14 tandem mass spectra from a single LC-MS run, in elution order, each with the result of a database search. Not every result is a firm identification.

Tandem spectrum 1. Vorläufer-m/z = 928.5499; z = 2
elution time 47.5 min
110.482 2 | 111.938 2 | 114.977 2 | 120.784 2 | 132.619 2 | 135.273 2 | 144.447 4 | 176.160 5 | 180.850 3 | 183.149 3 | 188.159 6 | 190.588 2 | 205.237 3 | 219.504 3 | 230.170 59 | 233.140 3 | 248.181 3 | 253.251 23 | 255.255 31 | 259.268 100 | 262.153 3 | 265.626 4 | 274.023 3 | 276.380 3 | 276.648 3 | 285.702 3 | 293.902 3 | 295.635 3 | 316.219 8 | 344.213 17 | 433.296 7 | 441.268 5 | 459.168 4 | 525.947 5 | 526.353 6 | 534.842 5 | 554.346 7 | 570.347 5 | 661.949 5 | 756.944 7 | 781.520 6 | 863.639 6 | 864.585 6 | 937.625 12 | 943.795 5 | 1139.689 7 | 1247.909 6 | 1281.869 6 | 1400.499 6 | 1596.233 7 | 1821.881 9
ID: [TMT6plex]-NPIYSN[Deamidated]K[TMT6plex]FGK[TMT6plex] [tentative, 45%]
Precursor neutral mass: 1855.085 Da
What each peak is: 433.296 y2, 937.625 y4, 1139.689 y6, 570.347 y6++, 756.944 y9++, 344.213 b1, 441.268 b2, 554.346 b3, 316.219 a1, 526.353 a3, 230.170 cleaved tag

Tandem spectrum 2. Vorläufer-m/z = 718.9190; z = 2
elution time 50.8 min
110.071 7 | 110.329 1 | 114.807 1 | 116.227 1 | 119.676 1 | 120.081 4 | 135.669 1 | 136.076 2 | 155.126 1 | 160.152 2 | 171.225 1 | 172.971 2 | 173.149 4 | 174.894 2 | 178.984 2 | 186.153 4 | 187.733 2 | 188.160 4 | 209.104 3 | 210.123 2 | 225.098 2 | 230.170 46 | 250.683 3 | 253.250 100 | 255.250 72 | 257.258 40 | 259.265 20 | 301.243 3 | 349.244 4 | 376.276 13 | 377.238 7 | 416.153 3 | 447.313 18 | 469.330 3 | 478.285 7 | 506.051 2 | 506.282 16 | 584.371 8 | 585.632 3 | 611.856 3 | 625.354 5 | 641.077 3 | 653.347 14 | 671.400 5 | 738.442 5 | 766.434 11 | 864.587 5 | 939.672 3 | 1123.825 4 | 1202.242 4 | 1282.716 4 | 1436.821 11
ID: [TMT6plex]-FEFLSHAK[TMT6plex] [confident, 99%]
Mods: a TMT 6/10/11-plex tag on the N-terminus and a TMT 6/10/11-plex tag on K8; Chemical formula: C63[13C]8H107N13[15N]2O16; Precursor error: +0.4 ppm; Backbone bonds with an ion: 7 of 7; Precursor neutral mass: 1435.823 Da; Order taken from the database: none
What each peak is: 376.276 y1, 447.313 y2, 584.371 y3, 671.400 y4, 377.238 b1, 506.282 b2, 653.347 b3, 766.434 b4, 349.244 a1, 478.285 a2, 625.354 a3, 738.442 a4, 1436.821 parent, 110.071 imm. H, 120.081 imm. F, 230.170 cleaved tag

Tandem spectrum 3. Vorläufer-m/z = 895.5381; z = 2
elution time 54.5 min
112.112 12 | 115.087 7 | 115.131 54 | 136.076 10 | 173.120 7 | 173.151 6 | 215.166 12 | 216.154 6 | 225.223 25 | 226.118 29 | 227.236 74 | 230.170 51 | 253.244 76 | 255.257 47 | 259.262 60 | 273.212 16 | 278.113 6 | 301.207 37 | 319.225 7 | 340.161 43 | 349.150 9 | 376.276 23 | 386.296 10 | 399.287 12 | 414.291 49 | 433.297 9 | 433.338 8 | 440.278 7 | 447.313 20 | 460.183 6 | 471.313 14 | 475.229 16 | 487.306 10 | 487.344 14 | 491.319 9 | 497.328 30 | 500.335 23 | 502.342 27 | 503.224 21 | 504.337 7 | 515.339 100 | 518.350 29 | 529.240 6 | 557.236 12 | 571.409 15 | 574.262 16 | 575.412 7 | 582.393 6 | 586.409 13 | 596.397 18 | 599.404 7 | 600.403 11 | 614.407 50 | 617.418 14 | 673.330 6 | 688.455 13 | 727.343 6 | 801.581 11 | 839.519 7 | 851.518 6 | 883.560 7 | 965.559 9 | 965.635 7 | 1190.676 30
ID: [TMT6plex]-ALTVPQNYAVGAK[TMT6plex] [leaning, 75%]
Precursor neutral mass: 1789.062 Da
What each peak is: 376.276 y1, 447.313 y2, 504.337 y3, 301.207 b1, 414.291 b2, 515.339 b3, 614.407 b4, 839.519 b6, 487.306 y3-NH3, 497.328 b3-H2O, 596.397 b4-H2O, 273.212 a1, 386.296 a2, 487.344 a3, 586.409 a4, 340.161 internal-PQN, 349.150 internal-NYA, 503.224 internal-PQNY, 574.262 internal-PQNYA, 673.330 internal-PQNYAV, 136.076 imm. Y, 230.170 cleaved tag

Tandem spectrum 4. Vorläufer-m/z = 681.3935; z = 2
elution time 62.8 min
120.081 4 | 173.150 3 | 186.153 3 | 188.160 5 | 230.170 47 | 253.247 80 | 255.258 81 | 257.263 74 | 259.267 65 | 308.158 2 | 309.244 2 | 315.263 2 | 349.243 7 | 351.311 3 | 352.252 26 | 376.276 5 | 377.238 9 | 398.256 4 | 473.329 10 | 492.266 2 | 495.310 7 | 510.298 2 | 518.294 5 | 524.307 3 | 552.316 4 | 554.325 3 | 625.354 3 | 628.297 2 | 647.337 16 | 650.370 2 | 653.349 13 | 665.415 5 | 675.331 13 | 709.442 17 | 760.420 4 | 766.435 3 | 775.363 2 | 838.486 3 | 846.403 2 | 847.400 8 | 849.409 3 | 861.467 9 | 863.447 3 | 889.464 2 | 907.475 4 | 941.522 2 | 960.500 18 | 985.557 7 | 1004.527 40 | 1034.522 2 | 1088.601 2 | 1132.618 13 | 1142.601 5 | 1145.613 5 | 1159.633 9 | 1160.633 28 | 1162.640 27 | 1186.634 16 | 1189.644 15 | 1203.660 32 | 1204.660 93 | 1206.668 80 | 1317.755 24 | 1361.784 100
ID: no reliable match
Precursor neutral mass: 1360.772 Da

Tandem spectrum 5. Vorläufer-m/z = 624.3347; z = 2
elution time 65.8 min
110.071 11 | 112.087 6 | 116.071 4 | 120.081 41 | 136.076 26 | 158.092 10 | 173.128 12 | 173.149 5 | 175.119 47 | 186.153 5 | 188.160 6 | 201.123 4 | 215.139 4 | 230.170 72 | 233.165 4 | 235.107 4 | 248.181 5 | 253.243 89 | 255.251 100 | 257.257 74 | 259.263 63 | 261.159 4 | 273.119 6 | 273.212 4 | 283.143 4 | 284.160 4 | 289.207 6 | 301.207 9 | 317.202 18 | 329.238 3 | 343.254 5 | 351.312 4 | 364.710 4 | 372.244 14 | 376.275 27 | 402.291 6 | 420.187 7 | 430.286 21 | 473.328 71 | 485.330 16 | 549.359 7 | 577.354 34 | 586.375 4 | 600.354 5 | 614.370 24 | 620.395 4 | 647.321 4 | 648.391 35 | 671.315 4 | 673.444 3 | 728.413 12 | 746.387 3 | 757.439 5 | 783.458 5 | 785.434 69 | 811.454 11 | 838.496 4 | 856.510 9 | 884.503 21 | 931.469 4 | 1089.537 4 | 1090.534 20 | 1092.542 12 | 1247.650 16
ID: [TMT6plex]-SLFAYFDR [confident, 99%]
Mods: a TMT 6/10/11-plex tag on the N-terminus; Chemical formula: C57[13C]4H87N12[15N]O15; Precursor error: -0.1 ppm; Backbone bonds with an ion: 6 of 7; Precursor neutral mass: 1246.655 Da; Peptide ends: one end was not made by the enzyme; Order taken from the database: F6-D7
What each peak is: 175.119 y1, 671.315 y5, 931.469 y7, 317.202 b1, 430.286 b2, 577.354 b3, 648.391 b4, 811.454 b5, 158.092 y1-NH3, 273.119 y2-NH3, 420.187 y3-NH3, 289.207 a1, 402.291 a2, 549.359 a3, 620.395 a4, 783.458 a5, 112.087 imm. R-NH3, 120.081 imm. F, 136.076 imm. Y, 230.170 cleaved tag

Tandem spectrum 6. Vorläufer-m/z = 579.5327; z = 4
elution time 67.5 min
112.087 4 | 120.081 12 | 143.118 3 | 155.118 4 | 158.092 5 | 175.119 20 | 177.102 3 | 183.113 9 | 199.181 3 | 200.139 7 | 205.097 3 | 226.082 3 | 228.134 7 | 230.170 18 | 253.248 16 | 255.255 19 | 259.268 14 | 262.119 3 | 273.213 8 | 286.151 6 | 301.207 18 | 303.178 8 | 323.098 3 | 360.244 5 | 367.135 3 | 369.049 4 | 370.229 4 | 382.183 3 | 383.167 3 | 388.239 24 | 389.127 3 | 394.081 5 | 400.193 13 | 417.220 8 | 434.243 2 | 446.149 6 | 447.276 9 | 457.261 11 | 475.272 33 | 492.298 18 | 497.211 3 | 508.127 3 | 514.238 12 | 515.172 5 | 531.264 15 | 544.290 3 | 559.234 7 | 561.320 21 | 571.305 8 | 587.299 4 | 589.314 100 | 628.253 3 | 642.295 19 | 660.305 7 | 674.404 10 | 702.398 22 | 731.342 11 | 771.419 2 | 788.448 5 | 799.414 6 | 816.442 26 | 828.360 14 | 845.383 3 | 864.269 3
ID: [+229.1629]-VEGTNN[+0.9840]VYALGDC[+45.9877]ATINQR via the M+1 peak [doubtful, 25%] or [+229.1629]-VEGTN[+0.9840]NVYALGDC[+45.9877]ATINQR via the M+1 peak [doubtful, 20%] or [+229.1629]-VEGTNNVYALGDC[+45.9877]ATINQR via the M+2 peak [doubtful, 5%]
Deamidation and a 13C precursor both add about 1 Da.
Precursor neutral mass: 2314.102 Da (M+1 peak)
What each peak is, assuming the first: 175.119 y1, 303.178 y2, 417.220 y3, 702.398 y6, 158.092 y1-NH3, 286.151 y2-NH3, 400.193 y3-NH3, 112.087 imm. R-NH3, 230.170 cleaved tag

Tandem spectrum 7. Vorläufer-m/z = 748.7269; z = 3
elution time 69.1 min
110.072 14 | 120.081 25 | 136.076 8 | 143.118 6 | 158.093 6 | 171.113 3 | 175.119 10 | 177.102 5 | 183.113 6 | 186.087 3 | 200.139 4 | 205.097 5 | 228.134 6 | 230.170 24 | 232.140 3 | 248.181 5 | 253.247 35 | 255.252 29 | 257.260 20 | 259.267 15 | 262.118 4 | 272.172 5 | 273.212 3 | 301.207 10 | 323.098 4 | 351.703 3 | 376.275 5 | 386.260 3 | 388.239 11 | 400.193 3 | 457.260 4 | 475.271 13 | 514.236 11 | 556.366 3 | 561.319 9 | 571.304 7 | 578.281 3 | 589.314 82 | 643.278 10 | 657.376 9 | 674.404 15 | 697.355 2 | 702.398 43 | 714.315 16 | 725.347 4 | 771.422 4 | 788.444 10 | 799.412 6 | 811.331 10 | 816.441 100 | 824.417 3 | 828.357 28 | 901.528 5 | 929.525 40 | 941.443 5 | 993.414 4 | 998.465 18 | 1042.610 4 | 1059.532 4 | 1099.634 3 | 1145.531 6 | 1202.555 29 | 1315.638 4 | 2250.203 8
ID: [TMT6plex]-ASSNLNLLGFGINAENN[Ammonia-loss]QR [doubtful, 30%] or [TMT6plex]-ASSNLNLLGFGINAEN[Ammonia-loss]NQR [doubtful, 30%] or [TMT6plex]-ASSNLNLLGFGINAENNQ[Ammonia-loss]R [doubtful, 15%]
Same sequence; the site is what is uncertain.
Precursor neutral mass: 2243.159 Da
What each peak is, assuming the first: 175.119 y1, 400.193 y3, 514.236 y4, 643.278 y5, 714.315 y6, 828.357 y7, 941.443 y8, 998.465 y9, 1145.531 y10, 1202.555 y11, 1315.638 y12, 301.207 b1, 388.239 b2, 475.271 b3, 589.314 b4, 702.398 b5, 816.441 b6, 929.525 b7, 1042.610 b8, 1099.634 b9, 158.093 y1-NH3, 811.331 y7-NH3, 457.260 b3-H2O, 571.304 b4-H2O, 799.412 b6-NH3, 273.212 a1, 561.319 a4, 674.404 a5, 788.444 a6, 901.528 a7, 143.118 internal-LG-CO, 171.113 internal-LG, 177.102 internal-GF-CO, 186.087 internal-NA, 200.139 internal-NL-CO, 205.097 internal-GF, 228.134 internal-NL, 262.118 internal-GFG, 120.081 imm. F, 230.170 cleaved tag

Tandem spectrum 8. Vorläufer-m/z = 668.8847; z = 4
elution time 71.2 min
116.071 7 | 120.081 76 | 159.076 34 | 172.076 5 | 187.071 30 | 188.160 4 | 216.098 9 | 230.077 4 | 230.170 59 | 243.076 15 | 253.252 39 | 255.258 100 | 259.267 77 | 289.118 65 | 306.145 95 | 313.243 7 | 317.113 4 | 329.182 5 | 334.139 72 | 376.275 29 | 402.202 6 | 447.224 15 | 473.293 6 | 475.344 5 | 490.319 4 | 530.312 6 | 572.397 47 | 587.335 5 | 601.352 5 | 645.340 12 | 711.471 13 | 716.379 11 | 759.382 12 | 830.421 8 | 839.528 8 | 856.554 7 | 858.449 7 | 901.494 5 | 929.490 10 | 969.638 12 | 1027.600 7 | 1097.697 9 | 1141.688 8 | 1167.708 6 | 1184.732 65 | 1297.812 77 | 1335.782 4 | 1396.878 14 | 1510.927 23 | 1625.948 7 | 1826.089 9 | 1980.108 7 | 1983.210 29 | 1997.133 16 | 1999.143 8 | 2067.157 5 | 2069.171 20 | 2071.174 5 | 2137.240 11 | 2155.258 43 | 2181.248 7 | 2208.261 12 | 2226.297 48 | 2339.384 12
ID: [TMT6plex]-NFLAGDK[Lactyl]DNVISQIQRPVK[TMT6plex] [leaning, 65%]
Precursor neutral mass: 2671.510 Da
What each peak is: 376.275 y1, 475.344 y2, 572.397 y3, 856.554 y5, 969.638 y6, 1097.697 y7, 1184.732 y8, 1297.812 y9, 1396.878 y10, 1510.927 y11, 1625.948 y12, 2069.171 y16, 711.471 y4-NH3, 839.528 y5-NH3, 1167.708 y8-NH3, 1980.108 y15-H2O, 587.335 b3-NH3, 830.421 b6-NH3, 329.182 internal-ISQ, 120.081 imm. F, 230.170 cleaved tag

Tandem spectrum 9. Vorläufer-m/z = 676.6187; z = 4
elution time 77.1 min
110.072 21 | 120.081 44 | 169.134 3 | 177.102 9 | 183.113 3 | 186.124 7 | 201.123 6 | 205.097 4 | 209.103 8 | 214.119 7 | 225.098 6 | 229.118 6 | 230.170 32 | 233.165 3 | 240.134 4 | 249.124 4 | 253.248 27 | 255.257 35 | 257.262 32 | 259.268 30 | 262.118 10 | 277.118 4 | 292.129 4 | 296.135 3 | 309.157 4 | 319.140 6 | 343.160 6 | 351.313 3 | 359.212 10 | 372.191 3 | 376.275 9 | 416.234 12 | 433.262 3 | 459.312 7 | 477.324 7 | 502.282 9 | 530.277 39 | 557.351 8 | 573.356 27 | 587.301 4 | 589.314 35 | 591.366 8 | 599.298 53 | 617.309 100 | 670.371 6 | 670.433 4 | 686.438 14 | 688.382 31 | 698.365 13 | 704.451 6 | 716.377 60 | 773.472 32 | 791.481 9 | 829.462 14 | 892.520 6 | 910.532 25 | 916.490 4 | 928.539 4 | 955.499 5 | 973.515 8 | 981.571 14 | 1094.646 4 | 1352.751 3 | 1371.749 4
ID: unidentified
Precursor neutral mass: 2702.446 Da

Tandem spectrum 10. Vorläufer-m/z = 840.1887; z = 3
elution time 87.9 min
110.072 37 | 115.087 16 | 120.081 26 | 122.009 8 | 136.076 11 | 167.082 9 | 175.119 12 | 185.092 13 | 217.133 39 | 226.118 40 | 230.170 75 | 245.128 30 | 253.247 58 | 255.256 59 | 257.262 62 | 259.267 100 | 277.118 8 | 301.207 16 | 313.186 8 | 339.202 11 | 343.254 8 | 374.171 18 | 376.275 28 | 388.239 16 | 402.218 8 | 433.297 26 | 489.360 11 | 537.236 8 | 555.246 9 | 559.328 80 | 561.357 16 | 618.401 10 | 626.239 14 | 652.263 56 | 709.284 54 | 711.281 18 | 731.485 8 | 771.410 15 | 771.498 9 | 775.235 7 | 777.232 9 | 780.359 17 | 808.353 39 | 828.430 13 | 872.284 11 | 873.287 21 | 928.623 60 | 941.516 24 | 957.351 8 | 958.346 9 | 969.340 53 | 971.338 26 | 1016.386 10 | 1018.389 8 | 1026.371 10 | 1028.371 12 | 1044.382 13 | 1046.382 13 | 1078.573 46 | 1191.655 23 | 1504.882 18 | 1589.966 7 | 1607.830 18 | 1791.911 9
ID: [TMT6plex]-LLK[TMT6plex]N[Deamidated]IENYGLAVLEIK[TMT6plex] [tentative, 50%]
Precursor neutral mass: 2517.544 Da
What each peak is: 376.275 y1, 489.360 y2, 618.401 y3, 731.485 y4, 343.254 b1, 928.623 b4, 1504.882 b9, 136.076 imm. Y, 230.170 cleaved tag

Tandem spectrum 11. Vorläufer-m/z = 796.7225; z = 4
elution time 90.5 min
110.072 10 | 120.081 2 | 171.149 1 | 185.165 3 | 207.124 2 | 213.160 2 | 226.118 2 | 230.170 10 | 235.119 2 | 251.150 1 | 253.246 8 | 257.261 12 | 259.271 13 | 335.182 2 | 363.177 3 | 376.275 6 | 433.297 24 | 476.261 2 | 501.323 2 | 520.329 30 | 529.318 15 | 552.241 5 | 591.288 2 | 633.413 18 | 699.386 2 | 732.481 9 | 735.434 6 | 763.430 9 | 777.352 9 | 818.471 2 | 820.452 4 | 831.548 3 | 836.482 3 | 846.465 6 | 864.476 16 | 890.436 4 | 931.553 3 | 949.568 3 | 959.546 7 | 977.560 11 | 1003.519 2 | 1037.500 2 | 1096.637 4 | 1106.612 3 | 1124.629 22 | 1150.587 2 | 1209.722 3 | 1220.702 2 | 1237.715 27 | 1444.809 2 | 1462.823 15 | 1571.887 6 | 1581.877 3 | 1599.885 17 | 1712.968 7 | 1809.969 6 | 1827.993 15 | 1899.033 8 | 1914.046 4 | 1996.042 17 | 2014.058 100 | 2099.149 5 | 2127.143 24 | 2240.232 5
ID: [TMT6plex]-AK[Succinyl]PHTIFLPQHIDADLILVVLSGK[TMT6plex] [fairly confident, 90%]
Mods: a TMT 6/10/11-plex tag on the N-terminus, succinylation on K2 and a TMT 6/10/11-plex tag on K24; Chemical formula: C143[13C]8H245N33[15N]2O39; Precursor error: +4.3 ppm; Backbone bonds with an ion: 20 of 23; Precursor neutral mass: 3182.861 Da; Order taken from the database: A1-K2, P3-H4, P9-Q10
What each peak is: 376.275 y1, 433.297 y2, 520.329 y3, 633.413 y4, 732.481 y5, 831.548 y6, 529.318 b2, 763.430 b4, 864.476 b5, 977.560 b6, 1124.629 b7, 1237.715 b8, 1462.823 b10, 1599.885 b11, 1712.968 b12, 1827.993 b13, 1899.033 b14, 2014.058 b15, 2127.143 b16, 2240.232 b17, 846.465 b5-H2O, 959.546 b6-H2O, 1106.612 b7-H2O, 1444.809 b10-H2O, 1581.877 b11-H2O, 1809.969 b13-H2O, 1996.042 b15-H2O, 501.323 a2, 735.434 a4, 836.482 a5, 949.568 a6, 1096.637 a7, 1209.722 a8, 1571.887 a11, 2099.149 a16, 185.165 internal-LV-CO, 207.124 internal-PH-CO, 213.160 internal-LV, 226.118 internal-PQ, 235.119 internal-PH, 251.150 internal-HI, 363.177 internal-PQH, 476.261 internal-LPQH, 591.288 internal-PQHID, 110.072 imm. H, 120.081 imm. F, 230.170 cleaved tag

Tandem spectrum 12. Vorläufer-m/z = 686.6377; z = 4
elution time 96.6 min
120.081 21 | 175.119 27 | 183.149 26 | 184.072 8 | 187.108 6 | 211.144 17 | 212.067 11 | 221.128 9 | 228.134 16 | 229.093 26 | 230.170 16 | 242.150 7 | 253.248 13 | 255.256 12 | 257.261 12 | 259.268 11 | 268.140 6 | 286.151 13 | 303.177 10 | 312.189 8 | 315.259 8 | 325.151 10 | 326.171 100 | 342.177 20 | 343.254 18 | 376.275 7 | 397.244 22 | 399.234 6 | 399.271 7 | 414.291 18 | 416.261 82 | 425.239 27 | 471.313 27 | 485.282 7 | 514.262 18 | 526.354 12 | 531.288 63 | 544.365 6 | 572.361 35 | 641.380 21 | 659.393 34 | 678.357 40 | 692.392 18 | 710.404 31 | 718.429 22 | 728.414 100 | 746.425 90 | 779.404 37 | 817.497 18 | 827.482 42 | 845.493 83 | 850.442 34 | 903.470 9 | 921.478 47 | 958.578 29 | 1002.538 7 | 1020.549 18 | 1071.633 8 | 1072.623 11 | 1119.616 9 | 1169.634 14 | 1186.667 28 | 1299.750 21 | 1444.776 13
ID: [TMT6plex]-LAGTSSVINNLPLDVVAATFN[Deamidated]LQR [confident, 99%]
Mods: a TMT 6/10/11-plex tag on the N-terminus and deamidation on N21; Chemical formula: C119[13C]4H204N31[15N]O38; Precursor error: +3.6 ppm; Backbone bonds with an ion: 21 of 23; Precursor neutral mass: 2742.522 Da; Order taken from the database: P12-D14
What each peak is: 175.119 y1, 303.177 y2, 416.261 y3, 531.288 y4, 678.357 y5, 779.404 y6, 850.442 y7, 921.478 y8, 1020.549 y9, 1119.616 y10, 1444.776 y13, 343.254 b1, 414.291 b2, 471.313 b3, 572.361 b4, 659.393 b5, 746.425 b6, 845.493 b7, 958.578 b8, 1072.623 b9, 1186.667 b10, 1299.750 b11, 286.151 y2-NH3, 399.234 y3-NH3, 514.262 y4-NH3, 903.470 y8-H2O, 1002.538 y9-H2O, 641.380 b5-H2O, 728.414 b6-H2O, 827.482 b7-H2O, 1169.634 b10-NH3, 315.259 a1, 544.365 a4, 718.429 a6, 817.497 a7, 183.149 internal-LP-CO, 187.108 internal-SV, 211.144 internal-LP, 228.134 internal-IN, 229.093 internal-NN, 242.150 internal-LQ, 326.171 internal-PLD, 342.177 internal-INN, 425.239 internal-PLDV, 120.081 imm. F, 230.170 cleaved tag

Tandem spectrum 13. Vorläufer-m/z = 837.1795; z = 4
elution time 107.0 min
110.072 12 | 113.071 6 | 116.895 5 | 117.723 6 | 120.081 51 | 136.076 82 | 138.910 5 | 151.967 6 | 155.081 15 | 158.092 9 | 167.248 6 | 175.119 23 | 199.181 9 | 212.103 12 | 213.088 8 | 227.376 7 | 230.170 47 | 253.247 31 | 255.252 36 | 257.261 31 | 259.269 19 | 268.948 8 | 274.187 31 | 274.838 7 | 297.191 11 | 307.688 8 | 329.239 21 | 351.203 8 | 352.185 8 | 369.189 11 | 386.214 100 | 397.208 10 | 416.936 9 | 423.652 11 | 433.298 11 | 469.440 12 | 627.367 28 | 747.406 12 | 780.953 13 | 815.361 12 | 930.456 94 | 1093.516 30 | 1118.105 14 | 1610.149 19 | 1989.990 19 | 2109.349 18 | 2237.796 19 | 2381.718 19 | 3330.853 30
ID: [TMT6plex]-VPSNMGDYFLGPGLEQLIQQLAENDPNR via the M+1 peak [fairly confident, 85%]
Mods: a TMT 6/10/11-plex tag on the N-terminus; Chemical formula: C144[13C]4H231N38[15N]O47S; Backbone bonds with an ion: 7 of 27; Precursor neutral mass: 3344.689 Da (M+1 peak); Order taken from the database: P2-N4, M5-D7, F9-L21, A22-D25, P26-N27
What each peak is: 175.119 y1, 386.214 y3, 815.361 y7, 329.239 b1, 627.367 b4, 930.456 b7, 1093.516 b8, 158.092 y1-NH3, 369.189 y3-NH3, 155.081 internal-GP, 212.103 internal-PN, 213.088 internal-DP, 397.208 internal-PGLE, 120.081 imm. F, 136.076 imm. Y, 230.170 cleaved tag

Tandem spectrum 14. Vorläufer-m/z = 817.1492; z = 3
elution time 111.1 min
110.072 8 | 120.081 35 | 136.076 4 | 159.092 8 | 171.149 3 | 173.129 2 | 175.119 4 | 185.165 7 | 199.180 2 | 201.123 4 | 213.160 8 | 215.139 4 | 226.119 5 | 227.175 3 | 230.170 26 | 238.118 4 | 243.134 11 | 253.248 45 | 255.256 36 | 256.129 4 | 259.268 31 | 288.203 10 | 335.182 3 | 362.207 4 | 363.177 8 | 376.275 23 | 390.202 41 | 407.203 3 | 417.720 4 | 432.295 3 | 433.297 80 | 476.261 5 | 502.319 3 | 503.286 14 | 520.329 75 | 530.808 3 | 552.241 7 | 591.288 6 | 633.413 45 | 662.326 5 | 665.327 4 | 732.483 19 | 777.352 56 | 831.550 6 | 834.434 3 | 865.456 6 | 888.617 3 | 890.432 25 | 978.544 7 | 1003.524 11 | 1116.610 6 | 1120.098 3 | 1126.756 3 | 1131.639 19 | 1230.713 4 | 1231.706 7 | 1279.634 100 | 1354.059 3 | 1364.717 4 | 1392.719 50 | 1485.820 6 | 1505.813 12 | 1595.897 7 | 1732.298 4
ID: [TMT6plex]-FLPQQTDADFILVVLSGK[TMT6plex] [fairly confident, 90%]
Mods: a TMT 6/10/11-plex tag on the N-terminus and a TMT 6/10/11-plex tag on K18; Chemical formula: C109[13C]8H187N23[15N]2O31; Precursor error: +9.1 ppm; Backbone bonds with an ion: 6 of 17; Precursor neutral mass: 2448.426 Da; Peptide ends: one end was not made by the enzyme; Order taken from the database: F1-L12
What each peak is: 376.275 y1, 433.297 y2, 520.329 y3, 633.413 y4, 732.483 y5, 831.550 y6, 502.319 y3-H2O, 120.081 imm. F, 230.170 cleaved tag

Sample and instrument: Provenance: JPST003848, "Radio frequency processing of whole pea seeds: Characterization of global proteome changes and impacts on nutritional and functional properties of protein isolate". Species of origin: Lathyrus oleraceus subsp. oleraceus. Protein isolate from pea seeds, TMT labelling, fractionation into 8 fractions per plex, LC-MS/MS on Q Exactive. The sample: material: seed protein isolate. The peptides result from digestion with trypsin. Measured on Q Exactive.